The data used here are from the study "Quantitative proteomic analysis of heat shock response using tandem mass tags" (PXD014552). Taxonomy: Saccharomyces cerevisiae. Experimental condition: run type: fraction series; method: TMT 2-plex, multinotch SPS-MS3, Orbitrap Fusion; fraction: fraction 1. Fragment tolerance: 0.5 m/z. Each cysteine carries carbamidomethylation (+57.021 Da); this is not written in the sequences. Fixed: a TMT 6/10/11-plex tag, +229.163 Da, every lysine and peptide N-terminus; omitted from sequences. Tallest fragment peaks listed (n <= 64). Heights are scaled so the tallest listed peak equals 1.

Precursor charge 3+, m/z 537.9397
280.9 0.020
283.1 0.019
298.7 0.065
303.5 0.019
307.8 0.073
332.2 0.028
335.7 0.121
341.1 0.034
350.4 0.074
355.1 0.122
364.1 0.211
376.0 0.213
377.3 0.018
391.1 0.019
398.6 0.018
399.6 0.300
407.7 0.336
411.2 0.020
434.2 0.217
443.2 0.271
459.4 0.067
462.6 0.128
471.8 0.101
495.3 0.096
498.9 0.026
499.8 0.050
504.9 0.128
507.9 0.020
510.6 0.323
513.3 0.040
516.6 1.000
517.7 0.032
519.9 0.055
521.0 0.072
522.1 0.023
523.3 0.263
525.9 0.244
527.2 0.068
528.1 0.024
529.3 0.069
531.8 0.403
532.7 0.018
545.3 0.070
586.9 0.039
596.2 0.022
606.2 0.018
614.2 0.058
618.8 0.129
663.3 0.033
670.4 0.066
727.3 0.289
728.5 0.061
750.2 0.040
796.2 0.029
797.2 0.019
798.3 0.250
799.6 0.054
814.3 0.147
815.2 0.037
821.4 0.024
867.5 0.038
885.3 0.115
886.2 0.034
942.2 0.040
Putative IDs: {"CHSIASGM[Oxidation]M[Oxidation]K": "99%"}
PTMs: oxidation on M8 and oxidation on M9
Molecular formula: C60[13C]8H116N16[15N]2O20S3
Calculated monoisotopic mass: 1610.7985 Da
Backbone bonds with an ion: 6 of 9
Taxon: Saccharomyces cerevisiae
Neutral mass: 1610.797 Da
Identified fragments:
| m/z | ion |
|---|---|
| 523.3 | y2 |
| 670.4 | y3 |
| 335.7 | y3^2 |
| 814.3 | y5 |
| 407.7 | y5^2 |
| 499.8 | y7^2 |
| 527.2 | b2 |
| 614.2 | b3 |
| 798.3 | b5 |
| 399.6 | b5^2 |
| 471.8 | b7^2 |
| 545.3 | b8^2 |
| 618.8 | b9^2 |
| 596.2 | b3-H2O |
| 462.6 | b7-H2O^2 |
| 364.1 | b4^2 or y4^2 |
| 434.2 | b6-H2O^2 or y6-H2O^2 |
| 443.2 | y6^2 or b6^2 |
| 727.3 | y4 or b4 |
| 885.3 | y6 or b6 |
| 531.8 | prec-H2O^3 |
| 528.1 | b2 M+1 |
| 815.2 | y5 M+1 |